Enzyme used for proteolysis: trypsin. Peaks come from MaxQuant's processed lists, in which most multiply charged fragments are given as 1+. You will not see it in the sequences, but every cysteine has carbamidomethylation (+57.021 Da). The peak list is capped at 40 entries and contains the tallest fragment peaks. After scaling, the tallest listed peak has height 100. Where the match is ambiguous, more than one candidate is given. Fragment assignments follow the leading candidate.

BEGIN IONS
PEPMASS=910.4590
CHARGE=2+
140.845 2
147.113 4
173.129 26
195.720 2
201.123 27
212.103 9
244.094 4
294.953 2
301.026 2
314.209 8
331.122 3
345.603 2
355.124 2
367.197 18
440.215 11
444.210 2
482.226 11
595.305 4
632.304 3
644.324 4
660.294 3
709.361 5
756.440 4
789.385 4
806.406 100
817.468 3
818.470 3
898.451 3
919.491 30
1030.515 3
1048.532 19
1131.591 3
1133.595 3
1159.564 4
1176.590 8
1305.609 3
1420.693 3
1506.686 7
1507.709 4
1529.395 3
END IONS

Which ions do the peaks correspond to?
147.113 y1 | 367.197 y3 | 482.226 y4 | 595.305 y5 | 709.361 y6 | 806.406 y7 | 919.491 y8 | 1048.532 y9 | 1176.590 y10 | 1506.686 y13 | 201.123 b2 | 314.209 b3 | 644.324 b6 | 789.385 y7-NH3 | 1030.515 y9-H2O | 1159.564 y10-NH3 | 173.129 a2 | 212.103 internal-PN | 244.094 internal-DQ | 331.122 internal-SDQ | 440.215 internal-PNLD | 444.210 internal-LSDQ

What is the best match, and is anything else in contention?
SLLSDQQELPNLDGYK
Posterior probability: 99%

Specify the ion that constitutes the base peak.
The signal at m/z 806.406 is annotated y7: the last 7 residues (PNLDGYK), charge 1+.

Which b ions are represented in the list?
b2, b3 and b6.